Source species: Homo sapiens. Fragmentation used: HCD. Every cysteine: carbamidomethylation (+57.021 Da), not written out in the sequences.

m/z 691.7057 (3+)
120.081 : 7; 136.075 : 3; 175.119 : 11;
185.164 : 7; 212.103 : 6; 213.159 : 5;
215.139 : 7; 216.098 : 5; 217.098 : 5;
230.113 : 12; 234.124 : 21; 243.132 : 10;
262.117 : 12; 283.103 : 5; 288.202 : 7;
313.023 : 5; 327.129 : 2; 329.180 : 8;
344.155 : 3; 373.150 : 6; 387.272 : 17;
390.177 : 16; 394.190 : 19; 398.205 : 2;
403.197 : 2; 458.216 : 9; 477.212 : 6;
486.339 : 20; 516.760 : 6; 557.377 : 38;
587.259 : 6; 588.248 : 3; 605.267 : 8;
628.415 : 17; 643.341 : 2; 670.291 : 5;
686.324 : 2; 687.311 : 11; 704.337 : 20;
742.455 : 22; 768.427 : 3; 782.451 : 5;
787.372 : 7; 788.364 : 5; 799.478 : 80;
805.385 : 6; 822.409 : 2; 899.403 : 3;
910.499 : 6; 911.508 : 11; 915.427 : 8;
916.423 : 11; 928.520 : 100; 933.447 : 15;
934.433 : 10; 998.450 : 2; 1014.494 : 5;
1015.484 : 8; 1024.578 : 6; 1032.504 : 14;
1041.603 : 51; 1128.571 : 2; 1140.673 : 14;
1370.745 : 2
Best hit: NFQSQVTQVIEGNAAVVLR
Match probability: 99%
PTMs: none
Monoisotopic mass: 2072.1015 Da
Intensity explained: 86%
Backbone bonds with an ion: 17 of 18
Precursor neutral mass: 2072.095 Da
Explained peaks:
120.081 : 7 "Imm-F"; 136.075 : 3 "?"; 175.119 : 11 "y1";
185.164 : 7 "int(VI-CO)"; 212.103 : 6 "int(TQ-H2O)"; 213.159 : 5 "int(VI)";
215.139 : 7 "int(IE-CO)"; 216.098 : 5 "int(QS)"; 217.098 : 5 "?";
230.113 : 12 "int(TQ)"; 234.124 : 21 "a2"; 243.132 : 10 "int(IE)";
262.117 : 12 "b2"; 283.103 : 5 "?"; 288.202 : 7 "y2";
313.023 : 5 "?"; 327.129 : 2 "?"; 329.180 : 8 "int(QVT)";
344.155 : 3 "int(QSQ)"; 373.150 : 6 "b3-NH3"; 387.272 : 17 "y3";
390.177 : 16 "b3"; 394.190 : 19 "?"; 398.205 : 2 "?";
403.197 : 2 "?"; 458.216 : 9 "?"; 477.212 : 6 "b4";
486.339 : 20 "y4"; 516.760 : 6 "?"; 557.377 : 38 "y5";
587.259 : 6 "b5-H2O"; 588.248 : 3 "?"; 605.267 : 8 "b5";
628.415 : 17 "y6"; 643.341 : 2 "?"; 670.291 : 5 "?";
686.324 : 2 "b6-H2O"; 687.311 : 11 "b6-NH3"; 704.337 : 20 "b6";
742.455 : 22 "y7"; 768.427 : 3 "?"; 782.451 : 5 "y8-NH3";
787.372 : 7 "b7-H2O"; 788.364 : 5 "b7-NH3"; 799.478 : 80 "y8";
805.385 : 6 "b7"; 822.409 : 2 "?"; 899.403 : 3 "?";
910.499 : 6 "?"; 911.508 : 11 "?"; 915.427 : 8 "b8-H2O";
916.423 : 11 "b8-NH3"; 928.520 : 100 "y9"; 933.447 : 15 "b8";
934.433 : 10 "?"; 998.450 : 2 "?"; 1014.494 : 5 "b9-H2O";
1015.484 : 8 "b9-NH3"; 1024.578 : 6 "y10-NH3"; 1032.504 : 14 "b9";
1041.603 : 51 "y10"; 1128.571 : 2 "b10-NH3"; 1140.673 : 14 "y11";
1370.745 : 2 "?"